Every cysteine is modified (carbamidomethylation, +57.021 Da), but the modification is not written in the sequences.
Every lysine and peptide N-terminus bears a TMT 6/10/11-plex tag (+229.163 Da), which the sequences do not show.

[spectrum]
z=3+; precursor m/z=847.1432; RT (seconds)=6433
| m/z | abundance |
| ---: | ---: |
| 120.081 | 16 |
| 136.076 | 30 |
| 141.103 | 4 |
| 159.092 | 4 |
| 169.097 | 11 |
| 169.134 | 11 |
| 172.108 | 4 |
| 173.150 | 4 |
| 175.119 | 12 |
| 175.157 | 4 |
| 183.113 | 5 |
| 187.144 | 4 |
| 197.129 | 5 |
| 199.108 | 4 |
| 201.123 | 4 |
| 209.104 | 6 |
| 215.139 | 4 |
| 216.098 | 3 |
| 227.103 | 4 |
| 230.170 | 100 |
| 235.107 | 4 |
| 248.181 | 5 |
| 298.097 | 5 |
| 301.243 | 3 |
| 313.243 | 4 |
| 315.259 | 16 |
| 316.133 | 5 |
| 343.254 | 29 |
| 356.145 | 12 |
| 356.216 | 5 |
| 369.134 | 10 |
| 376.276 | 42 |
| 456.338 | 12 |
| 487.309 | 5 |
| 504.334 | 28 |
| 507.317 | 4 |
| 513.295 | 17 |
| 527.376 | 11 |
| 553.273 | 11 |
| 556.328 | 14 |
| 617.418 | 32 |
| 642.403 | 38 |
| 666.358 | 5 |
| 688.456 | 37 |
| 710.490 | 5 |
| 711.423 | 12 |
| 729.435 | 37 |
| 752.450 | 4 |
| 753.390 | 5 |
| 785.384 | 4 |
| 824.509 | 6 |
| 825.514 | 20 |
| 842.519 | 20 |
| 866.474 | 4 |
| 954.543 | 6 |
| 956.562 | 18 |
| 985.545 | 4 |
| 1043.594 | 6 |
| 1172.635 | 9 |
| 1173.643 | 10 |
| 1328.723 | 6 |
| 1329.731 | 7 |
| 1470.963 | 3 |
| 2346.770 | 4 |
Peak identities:
183.113,SI-H2O internal
201.123,SI internal
209.104,HA internal
230.170,tag ion
298.097,CH internal
315.259,a1
343.254,b1
369.134,CHA internal
376.276,y1
456.338,b2
487.309,y2-NH3
504.334,y2
527.376,b3
617.418,y3
642.403,b4
688.456,y4
711.423,b5-H2O
729.435,b5
824.509,b6-H2O
825.514,y5
842.519,b6
956.562,b7
985.545,y6
1043.594,b8
1172.635,b9
1173.643,b9 M+1
1328.723,b11
1329.731,b11 M+1
Interpretation: ILADSINSEVGILCHALQK - probable
Calculated mass: 2538.4245 Da
Precursor mass error: -6.6 ppm
Matched intensity: 68%
Bond coverage: 16 of 18
Source protein: Phenylalanine-4-hydroxylase (Pah, P16331)
Taxon: Mus musculus
Observed mass: 2538.408 Da

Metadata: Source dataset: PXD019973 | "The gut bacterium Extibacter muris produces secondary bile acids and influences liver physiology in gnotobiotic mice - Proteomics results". The sample under study is from Mus musculus. The sample: material: liver. Protease: trypsin. The data come from Q Exactive HF.